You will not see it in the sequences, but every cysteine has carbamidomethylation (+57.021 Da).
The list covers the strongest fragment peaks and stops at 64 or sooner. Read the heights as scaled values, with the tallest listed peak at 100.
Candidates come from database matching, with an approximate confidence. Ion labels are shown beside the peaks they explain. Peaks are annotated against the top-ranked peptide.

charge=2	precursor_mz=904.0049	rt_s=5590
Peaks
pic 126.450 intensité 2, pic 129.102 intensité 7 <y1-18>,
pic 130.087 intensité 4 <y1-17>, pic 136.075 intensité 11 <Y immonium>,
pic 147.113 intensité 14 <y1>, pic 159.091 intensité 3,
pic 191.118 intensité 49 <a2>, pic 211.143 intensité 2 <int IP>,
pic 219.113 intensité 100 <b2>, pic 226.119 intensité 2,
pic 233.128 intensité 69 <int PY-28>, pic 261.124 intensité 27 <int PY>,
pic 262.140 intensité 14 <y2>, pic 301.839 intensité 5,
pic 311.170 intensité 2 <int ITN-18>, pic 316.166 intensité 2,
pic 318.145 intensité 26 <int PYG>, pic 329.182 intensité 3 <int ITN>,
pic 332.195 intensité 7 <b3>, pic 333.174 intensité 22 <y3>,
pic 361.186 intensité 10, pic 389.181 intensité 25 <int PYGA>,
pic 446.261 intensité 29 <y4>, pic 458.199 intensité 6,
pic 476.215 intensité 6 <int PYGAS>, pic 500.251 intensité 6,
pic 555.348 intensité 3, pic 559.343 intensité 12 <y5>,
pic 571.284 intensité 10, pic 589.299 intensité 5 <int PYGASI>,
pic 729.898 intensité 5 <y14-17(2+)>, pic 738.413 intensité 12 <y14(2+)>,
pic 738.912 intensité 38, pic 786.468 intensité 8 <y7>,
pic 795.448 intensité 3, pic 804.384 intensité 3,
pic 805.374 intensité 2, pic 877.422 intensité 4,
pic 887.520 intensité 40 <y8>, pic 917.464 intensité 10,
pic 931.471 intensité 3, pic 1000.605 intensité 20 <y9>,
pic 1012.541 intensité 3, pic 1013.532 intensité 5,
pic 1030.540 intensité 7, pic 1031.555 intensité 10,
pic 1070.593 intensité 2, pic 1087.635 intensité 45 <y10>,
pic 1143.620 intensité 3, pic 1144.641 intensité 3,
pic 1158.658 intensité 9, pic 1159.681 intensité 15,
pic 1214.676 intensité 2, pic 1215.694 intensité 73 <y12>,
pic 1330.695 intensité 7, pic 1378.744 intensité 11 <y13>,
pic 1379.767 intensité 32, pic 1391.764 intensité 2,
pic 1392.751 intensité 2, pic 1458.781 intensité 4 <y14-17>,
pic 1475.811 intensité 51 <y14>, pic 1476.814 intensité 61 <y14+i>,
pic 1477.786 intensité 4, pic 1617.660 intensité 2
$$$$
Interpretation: AFIPYGASITNLILADK
ID confidence: 0.99
Theoretical neutral mass: 1805.9927 Da; Error: +1.4 ppm; Bonds covered: 13 of 16; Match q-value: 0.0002; Taxon: Sordaria macrospora; Neutral mass: 1805.995 Da

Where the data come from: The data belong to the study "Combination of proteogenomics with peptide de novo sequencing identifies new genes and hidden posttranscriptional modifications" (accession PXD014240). Sample organism: Sordaria macrospora. Sample conditions: strain: R19027 (wild type); genotype: wild type; genome: PRJNA391581; material: mycelium; time: 7 days; medium: BMM liquid medium; method: trypsin digestion, pH 8. The proteins underwent trypsin digestion.